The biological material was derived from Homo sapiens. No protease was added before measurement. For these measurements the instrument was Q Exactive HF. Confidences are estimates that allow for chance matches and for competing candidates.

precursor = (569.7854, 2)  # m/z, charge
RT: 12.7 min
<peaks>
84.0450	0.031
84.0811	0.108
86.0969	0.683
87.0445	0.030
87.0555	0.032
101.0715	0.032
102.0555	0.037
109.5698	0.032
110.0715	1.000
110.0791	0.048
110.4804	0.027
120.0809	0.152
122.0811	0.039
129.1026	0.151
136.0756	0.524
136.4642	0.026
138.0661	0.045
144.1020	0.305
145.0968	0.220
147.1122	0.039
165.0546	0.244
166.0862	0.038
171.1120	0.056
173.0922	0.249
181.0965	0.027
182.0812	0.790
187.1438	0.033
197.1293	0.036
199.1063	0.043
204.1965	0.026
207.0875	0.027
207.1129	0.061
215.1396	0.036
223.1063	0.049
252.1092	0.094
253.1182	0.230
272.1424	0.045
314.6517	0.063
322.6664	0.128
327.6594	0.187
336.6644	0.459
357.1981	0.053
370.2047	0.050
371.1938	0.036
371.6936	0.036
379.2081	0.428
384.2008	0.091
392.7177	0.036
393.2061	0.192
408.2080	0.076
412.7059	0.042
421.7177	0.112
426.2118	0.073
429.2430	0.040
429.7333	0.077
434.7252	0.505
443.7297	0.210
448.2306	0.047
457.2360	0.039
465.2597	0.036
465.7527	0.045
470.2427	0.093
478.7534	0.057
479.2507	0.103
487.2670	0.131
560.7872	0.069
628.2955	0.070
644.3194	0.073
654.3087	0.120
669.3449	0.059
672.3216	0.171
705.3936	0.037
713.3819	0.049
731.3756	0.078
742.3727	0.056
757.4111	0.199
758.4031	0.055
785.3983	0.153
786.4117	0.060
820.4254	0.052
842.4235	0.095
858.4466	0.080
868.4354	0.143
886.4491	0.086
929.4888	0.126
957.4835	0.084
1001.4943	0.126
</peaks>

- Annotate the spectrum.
  182.08 = y1+ +Y | 253.12 = y2+ +A | 1001.49 = y8+ | 252.11 = b2+ +HN | 408.21 = b3+ +R | 672.32 = b5+ +YT | 336.66 = b5++ | 785.40 = b6+ +I | 393.21 = b6++ | 886.45 = b7+ +T | 443.73 = b7++ | 957.48 = b8+ +A | 479.25 = b8++ | 654.31 = b5-H2O+ | 327.66 = b5-H2O++ | 384.20 = b6-H2O++ | 868.44 = b7-H2O+ | 434.73 = b7-H2O++ | 470.24 = b8-H2O++ | 757.41 = a6+ | 929.49 = a8+ | 560.79 = p-H2O++ | 145.10 = int TA-CO | 173.09 = int TA | 187.14 = int TI-CO | 197.13 = int TI-H2O | 215.14 = int TI | 86.10 = imm. L/I | 87.06 = imm. N | 110.07 = imm. H | 136.08 = imm. Y

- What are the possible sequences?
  {"HNRYTITAY": "99%"}

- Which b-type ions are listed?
  b2, b3, b5, b6, b7 and b8.